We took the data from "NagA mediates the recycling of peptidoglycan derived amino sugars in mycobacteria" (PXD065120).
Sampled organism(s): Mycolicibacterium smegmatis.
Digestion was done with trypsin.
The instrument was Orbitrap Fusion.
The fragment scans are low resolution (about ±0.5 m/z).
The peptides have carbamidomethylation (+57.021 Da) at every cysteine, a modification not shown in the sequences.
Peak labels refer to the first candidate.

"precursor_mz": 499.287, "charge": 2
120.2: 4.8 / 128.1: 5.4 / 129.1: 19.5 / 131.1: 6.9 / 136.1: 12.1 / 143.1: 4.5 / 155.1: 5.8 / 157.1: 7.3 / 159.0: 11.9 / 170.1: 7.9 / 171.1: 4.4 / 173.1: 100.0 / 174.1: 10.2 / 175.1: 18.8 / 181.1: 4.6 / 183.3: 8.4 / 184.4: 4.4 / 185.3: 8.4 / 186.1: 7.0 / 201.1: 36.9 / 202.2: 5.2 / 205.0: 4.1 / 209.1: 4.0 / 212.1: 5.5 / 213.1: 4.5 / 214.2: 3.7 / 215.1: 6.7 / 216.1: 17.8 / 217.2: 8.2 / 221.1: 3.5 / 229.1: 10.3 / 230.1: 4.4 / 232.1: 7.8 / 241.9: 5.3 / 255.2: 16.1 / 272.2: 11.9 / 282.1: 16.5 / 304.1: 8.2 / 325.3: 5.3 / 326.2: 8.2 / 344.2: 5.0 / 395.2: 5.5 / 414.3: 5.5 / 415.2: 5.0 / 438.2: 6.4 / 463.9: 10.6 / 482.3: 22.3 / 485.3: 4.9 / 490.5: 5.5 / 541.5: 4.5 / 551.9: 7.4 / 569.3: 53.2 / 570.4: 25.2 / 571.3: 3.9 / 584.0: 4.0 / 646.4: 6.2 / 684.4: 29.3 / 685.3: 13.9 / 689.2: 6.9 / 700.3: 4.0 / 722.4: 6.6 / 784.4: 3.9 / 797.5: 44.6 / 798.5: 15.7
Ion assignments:
m/z 157.1: y1-H2O+
m/z 173.1: a2+
m/z 175.1: y1+
m/z 183.3: b2-H2O+
m/z 201.1: b2+
m/z 255.2: y2-NH3+
m/z 272.2: y2+
m/z 482.3: y4+
m/z 569.3: y5+
m/z 570.4: y5+ iso1
m/z 684.4: y6+
m/z 685.3: y6+ iso1
m/z 797.5: y7+
m/z 798.5: y7+ iso1
Match: TVLDSPIPR
Est. probability: 0.99
Alternatives: none close
Modifications: none | Calculated mass: 996.5604 Da | Share of listed intensity explained: 54% | Cleavages seen: 6 of 8 | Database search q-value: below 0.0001 | Protein match: Glyoxalase/bleomycin resistance protein/dioxygenase (MSMEI_2868, I7G0X9) | Location: 2-10